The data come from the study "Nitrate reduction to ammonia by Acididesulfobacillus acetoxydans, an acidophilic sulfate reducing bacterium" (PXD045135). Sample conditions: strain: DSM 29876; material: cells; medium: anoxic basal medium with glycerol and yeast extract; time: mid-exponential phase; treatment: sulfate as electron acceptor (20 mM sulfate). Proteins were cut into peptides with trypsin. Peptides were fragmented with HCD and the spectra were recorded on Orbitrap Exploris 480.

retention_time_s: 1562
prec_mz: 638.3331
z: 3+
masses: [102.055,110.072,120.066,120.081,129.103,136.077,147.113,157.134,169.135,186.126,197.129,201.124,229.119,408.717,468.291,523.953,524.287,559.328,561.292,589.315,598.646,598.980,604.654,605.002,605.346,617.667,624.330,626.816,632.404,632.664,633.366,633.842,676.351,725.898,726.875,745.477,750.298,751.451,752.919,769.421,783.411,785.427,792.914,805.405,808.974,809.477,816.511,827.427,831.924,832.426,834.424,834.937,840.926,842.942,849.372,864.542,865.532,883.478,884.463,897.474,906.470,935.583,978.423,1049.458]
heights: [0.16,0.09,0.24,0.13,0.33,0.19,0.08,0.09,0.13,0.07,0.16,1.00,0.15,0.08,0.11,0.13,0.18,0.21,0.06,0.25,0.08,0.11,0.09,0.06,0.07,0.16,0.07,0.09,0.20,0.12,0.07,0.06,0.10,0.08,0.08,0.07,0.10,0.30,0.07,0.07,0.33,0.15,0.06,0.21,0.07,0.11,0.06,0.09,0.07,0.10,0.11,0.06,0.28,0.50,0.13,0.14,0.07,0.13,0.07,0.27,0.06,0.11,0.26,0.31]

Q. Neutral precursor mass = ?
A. It is 1911.977 Da, since (m/z − 1.00728) × 3 gives that value.

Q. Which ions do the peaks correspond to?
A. y1-H2O (102.055) | y1 (120.066) | Y immonium (136.077) | a2 (201.124) | b2 (229.119) | y8^2 (468.291) | y13^3 (523.953) | y13^3 M+1 (524.287) | y10-H2O^2 (605.346) | precursor-NH3^3 (632.664) | y11-H2O^2 (633.842) | y6 (751.451) | y13^2 (785.427) | b13^2 (805.405) | b14-H2O^2 (831.924) | b14-H2O^2 M+1 (832.426) | y14-NH3^2 (834.424) | b14^2 (840.926) | y14^2 (842.942) | b7 (849.372) | y7 (864.542) | b15^2 (897.474) | y8 (935.583) | b8 (978.423) | b9 (1049.458)

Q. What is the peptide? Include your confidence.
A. DIDERGYEAIYRKALT, probability 0.99